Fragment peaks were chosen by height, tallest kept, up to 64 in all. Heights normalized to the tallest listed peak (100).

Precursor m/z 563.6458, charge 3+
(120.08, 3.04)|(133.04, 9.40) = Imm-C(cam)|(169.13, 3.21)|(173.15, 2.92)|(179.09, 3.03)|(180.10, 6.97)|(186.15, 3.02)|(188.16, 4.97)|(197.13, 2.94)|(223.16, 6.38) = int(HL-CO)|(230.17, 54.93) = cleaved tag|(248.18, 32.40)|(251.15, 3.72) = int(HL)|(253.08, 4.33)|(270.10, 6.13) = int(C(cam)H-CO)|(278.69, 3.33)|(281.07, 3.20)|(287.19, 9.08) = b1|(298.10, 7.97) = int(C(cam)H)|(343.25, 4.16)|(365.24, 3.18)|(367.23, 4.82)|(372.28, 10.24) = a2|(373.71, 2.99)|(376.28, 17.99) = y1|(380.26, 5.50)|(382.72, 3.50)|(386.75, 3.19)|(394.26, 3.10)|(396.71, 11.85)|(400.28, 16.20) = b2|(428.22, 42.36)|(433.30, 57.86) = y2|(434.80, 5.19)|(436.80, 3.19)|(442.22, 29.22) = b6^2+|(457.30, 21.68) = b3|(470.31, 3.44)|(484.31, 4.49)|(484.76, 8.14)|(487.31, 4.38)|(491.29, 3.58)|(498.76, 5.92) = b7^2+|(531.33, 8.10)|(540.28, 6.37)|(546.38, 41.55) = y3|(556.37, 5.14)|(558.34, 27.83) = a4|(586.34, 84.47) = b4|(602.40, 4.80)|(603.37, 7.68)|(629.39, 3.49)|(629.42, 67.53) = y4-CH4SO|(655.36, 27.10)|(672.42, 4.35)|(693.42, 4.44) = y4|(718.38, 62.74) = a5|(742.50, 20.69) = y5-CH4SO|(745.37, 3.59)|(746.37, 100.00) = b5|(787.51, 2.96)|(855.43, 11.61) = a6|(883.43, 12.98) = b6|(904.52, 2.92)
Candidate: (tmt)-GLGEC(cam)HLM(ox)LGK(tmt)
ID confidence: secure, 99%
Modifications: a TMT 6/10/11-plex tag on the N-terminus, carbamidomethylation on C5, oxidation on M8 and a TMT 6/10/11-plex tag on K11
Formula: C67[13C]8H127N17[15N]2O20S2
Intensity explained: 72%
Backbone bonds with an ion: 10 of 10
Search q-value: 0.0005
Neutral mass: 1687.916 Da
Order taken from the database: none

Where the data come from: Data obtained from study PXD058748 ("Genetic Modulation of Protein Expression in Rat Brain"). The sample material stems from Rattus norvegicus. Sample details: material: whole brain. Digest: trypsin. Run on Orbitrap Fusion, fragmented with HCD.